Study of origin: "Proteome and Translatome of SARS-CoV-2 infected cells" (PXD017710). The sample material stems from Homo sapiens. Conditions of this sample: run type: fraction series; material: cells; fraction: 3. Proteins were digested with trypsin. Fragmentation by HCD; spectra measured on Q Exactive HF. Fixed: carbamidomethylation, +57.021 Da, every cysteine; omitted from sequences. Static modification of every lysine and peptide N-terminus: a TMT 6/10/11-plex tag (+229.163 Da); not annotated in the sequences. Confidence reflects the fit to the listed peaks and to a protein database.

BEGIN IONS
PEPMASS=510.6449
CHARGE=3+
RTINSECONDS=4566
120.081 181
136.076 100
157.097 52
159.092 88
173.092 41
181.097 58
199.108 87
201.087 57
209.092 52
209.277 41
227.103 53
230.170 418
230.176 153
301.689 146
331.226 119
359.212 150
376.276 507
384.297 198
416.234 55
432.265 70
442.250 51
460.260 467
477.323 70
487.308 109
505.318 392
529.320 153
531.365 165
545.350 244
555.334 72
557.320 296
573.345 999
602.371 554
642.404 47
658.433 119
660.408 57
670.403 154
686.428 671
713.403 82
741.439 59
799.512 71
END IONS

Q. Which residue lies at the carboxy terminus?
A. Lysine, i.e. K.

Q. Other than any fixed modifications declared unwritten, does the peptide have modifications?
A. No, none to report.

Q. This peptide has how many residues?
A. Residues: 9.

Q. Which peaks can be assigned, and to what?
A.
mz,ion
376.276,y1
505.318,y2
602.371,y3
301.689,y3^2
359.212,b1
460.260,b2
573.345,b3
686.428,b4
799.512,b5
487.308,y2-H2O
713.403,y4-H2O
442.250,b2-H2O
555.334,b3-H2O
432.265,a2
545.350,a3
658.433,a4
199.108,EP-CO internal
209.092,EP-H2O internal
227.103,EP internal
230.170,cleaved tag

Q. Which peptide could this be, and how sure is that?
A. ETLIIEPEK, firm